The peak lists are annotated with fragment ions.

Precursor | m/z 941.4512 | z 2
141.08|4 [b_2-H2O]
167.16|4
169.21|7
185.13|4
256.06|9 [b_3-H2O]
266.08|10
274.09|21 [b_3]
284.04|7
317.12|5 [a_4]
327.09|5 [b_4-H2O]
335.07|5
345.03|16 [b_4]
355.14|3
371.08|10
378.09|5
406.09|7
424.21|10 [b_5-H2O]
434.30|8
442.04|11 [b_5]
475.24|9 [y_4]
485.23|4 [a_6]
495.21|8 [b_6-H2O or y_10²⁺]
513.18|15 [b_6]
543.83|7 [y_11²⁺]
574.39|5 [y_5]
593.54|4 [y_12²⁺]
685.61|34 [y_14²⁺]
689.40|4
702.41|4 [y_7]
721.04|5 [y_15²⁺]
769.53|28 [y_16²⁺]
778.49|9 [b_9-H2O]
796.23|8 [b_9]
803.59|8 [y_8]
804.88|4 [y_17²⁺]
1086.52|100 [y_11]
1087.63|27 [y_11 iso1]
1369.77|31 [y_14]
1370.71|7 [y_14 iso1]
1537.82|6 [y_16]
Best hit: ASDAPAPSVPADTGAVQGDR [0.99]
Theoretical neutral mass: 1880.8864 Da
Measured neutral mass: 1880.888 Da

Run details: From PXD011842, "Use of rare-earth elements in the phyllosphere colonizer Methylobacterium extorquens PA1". The biological material was derived from Methylorubrum extorquens PA1. Conditions of this sample: strain: PA1; material: bacterial cells; setting: in planta (Arabidopsis thaliana phyllosphere). The proteins were cleaved with trypsin. The measurements used Orbitrap Fusion as the mass spectrometer and HCD for fragmentation. The fragment scans are low resolution (about ±0.5 m/z).